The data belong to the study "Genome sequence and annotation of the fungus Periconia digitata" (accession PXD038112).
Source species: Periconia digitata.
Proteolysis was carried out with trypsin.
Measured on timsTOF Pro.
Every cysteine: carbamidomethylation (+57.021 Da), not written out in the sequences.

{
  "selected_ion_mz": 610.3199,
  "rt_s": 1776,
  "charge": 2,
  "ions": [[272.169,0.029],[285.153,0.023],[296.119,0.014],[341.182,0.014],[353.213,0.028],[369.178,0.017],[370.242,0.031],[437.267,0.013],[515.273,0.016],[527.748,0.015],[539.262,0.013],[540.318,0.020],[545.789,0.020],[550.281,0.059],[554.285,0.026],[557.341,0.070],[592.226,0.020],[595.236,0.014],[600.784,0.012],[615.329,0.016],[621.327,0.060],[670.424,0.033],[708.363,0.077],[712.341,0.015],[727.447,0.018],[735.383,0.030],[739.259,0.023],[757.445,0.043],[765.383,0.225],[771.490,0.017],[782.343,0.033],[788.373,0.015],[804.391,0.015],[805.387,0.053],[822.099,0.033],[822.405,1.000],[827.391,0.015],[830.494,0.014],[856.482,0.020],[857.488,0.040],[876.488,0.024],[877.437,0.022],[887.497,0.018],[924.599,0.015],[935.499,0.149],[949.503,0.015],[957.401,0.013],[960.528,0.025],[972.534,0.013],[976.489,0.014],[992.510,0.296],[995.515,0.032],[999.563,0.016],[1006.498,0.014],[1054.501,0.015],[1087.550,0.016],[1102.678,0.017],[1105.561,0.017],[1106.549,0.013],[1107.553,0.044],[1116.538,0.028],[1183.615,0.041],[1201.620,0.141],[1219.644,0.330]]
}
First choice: LNGLGGSADFLR
ID confidence: almost certain
Also possible: -
Modifications: none
Chemical formula: C53H86N16O17
Precursor error: -8.6 ppm
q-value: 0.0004
Protein match: Acetyl-CoA hydrolase (PDIGIT_LOCUS4299, A0A9W4U854)
Location: 390-401
Taxon: Periconia digitata
Measured neutral mass: 1218.625 Da
Order not shown by the fragments: A8-R12
Ions assigned: 285.153 b3 | 621.327 y5 | 708.363 y6 | 765.383 y7 | 804.391 y8-H2O | 822.405 y8 | 992.510 y10 | 1106.549 y11